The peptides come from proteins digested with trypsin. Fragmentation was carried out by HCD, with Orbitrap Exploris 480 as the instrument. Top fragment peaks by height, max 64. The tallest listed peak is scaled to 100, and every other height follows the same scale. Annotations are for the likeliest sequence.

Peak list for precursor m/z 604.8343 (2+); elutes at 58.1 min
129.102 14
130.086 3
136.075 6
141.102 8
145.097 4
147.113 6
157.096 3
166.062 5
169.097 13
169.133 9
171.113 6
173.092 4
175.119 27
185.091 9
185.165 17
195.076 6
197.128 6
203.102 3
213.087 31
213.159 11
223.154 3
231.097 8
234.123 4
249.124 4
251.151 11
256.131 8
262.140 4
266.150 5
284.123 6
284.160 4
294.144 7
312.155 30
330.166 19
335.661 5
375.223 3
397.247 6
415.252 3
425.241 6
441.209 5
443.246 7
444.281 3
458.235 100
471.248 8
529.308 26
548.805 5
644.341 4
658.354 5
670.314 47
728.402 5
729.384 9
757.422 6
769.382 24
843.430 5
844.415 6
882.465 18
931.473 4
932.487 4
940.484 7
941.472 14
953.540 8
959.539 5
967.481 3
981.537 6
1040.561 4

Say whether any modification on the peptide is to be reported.
No modification to report.

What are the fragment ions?
a2 (141.102); b2 (169.097); y1 (175.119); b3 (256.131); y5 (529.308); y6 (644.341); y7 (757.422); y9 (953.540); y10 (1040.561)

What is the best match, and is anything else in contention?
PASPVLDPVTGR, probability 0.99

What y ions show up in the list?
y1, y5, y6, y7, y9 and y10.

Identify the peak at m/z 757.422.
m/z 757.422 = y7; the last 7 residues (LDPVTGR), charge 1+.